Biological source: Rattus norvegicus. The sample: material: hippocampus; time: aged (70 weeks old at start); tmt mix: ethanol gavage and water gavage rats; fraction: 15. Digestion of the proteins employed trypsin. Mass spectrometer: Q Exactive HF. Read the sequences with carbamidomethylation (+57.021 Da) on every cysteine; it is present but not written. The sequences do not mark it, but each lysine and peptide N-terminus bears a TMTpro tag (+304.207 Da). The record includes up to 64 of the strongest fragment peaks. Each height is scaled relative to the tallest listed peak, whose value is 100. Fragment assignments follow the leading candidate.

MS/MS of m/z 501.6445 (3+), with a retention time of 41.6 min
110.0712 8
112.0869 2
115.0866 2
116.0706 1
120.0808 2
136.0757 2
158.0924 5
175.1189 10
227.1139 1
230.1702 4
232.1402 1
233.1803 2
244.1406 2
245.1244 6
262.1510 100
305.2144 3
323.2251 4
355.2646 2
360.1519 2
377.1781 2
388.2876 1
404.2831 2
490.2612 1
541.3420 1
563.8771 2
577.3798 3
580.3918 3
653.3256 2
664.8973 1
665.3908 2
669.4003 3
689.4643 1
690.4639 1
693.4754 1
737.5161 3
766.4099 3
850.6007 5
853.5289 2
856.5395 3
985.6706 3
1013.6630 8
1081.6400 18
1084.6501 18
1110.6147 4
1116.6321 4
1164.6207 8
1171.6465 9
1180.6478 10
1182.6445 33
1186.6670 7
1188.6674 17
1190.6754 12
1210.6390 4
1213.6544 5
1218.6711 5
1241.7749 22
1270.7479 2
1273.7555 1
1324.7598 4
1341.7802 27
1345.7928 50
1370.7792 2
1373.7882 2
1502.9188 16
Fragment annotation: y1+ (175.12) | y2+ (262.15) | y3+ (377.18) | y4+ (490.26) | y5+ (653.33) | y6+ (766.41) | b1+ (737.52) | b2+ (850.60) | b3+ (1013.66) | b4++ (563.88) | b5+ (1241.77) | y1-NH3+ (158.09) | y2-H2O+ (244.14) | y2-NH3+ (245.12) | y3-NH3+ (360.15) | a3+ (985.67) | precursor+ (1502.92) | Imm-R-NH3 (112.09) | Imm-Y (136.08) | whole tag (305.21)
Call: KLYIDSR [very high, 99%]
Mods: only the fixed ones | Elemental formula: C56[13C]14H117N13[15N]4O18 | Monoisotopic mass: 1501.9114 Da | Mass error: +0.2 ppm | Intensity explained: 40% | Cleavages seen: 6 of 6 | Source protein: Vesicle-trafficking protein SEC22b (Sec22b, Q4KM74) | Protein positions: 124-130 | Neutral mass: 1501.912 Da | Order not fixed by the main ion series: none